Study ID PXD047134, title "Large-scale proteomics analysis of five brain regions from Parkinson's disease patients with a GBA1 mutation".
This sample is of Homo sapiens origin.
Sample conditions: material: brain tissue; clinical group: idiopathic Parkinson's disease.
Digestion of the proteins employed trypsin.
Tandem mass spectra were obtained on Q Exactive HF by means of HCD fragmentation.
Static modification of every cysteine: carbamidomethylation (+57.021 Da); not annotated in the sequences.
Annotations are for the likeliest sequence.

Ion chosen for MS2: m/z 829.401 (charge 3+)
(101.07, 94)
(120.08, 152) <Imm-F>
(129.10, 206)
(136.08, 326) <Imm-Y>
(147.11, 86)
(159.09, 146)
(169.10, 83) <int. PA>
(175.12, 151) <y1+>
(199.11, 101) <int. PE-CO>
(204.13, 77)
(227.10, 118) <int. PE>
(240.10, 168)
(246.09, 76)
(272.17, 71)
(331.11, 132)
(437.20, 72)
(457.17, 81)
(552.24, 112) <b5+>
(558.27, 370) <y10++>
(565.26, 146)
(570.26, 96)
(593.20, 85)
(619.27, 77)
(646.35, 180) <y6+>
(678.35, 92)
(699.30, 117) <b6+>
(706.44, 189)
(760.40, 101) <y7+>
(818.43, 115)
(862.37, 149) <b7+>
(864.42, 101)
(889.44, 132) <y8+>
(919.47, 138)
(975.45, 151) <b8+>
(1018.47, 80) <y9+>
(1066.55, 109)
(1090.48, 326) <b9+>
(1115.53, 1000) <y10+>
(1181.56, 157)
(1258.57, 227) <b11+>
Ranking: {"DEGHLFYIDPAIPEENPSLSSR": "very strong, 99%"}
PTMs: none
Formula: C110H164N28O38
Intensity explained: 61%
Bonds covered: 12 of 21
Protein match: Diacylglycerol lipase-alpha (DAGLA, Q9Y4D2)
Neutral mass: 2485.181 Da